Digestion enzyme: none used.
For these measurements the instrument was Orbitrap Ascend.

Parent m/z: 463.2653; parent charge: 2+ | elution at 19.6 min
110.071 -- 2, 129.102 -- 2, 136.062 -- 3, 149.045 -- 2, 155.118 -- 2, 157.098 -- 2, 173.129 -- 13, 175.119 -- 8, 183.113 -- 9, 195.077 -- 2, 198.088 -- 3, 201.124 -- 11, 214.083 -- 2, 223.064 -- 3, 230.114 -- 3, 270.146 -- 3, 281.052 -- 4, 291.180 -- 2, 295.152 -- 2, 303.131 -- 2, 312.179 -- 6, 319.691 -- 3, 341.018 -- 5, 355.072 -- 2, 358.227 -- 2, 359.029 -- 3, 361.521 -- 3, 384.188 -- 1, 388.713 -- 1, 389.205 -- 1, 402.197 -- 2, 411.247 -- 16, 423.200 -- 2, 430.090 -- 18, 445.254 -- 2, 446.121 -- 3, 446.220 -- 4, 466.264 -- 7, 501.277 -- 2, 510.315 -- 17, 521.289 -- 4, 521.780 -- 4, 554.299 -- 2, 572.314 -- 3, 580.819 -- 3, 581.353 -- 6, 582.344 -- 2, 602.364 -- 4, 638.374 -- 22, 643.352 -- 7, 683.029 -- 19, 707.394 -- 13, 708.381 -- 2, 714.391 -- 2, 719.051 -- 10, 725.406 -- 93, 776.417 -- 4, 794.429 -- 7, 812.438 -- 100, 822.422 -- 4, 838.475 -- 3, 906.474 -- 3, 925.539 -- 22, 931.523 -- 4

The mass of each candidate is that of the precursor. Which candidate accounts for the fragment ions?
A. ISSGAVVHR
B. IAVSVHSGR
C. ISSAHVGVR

A (ISSGAVVHR). The b and y ion matches total 11 for A, 2 for B and 6 for C.

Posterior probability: 99%
Peak identities: 110.07: imm(H); 173.13: a2; 175.12: y1; 183.11: b2-H2O; 201.12: b2; 270.15: b3-H2O; 291.18: y5++; 295.15: y2-NH3; 303.13: internal SSGA; 312.18: y2; 319.69: y6++; 411.25: y3; 510.32: y4; 581.35: y5; 638.37: y6; 707.39: y7-H2O; 708.38: y7-NH3; 725.41: y7; 794.43: y8-H2O; 812.44: y8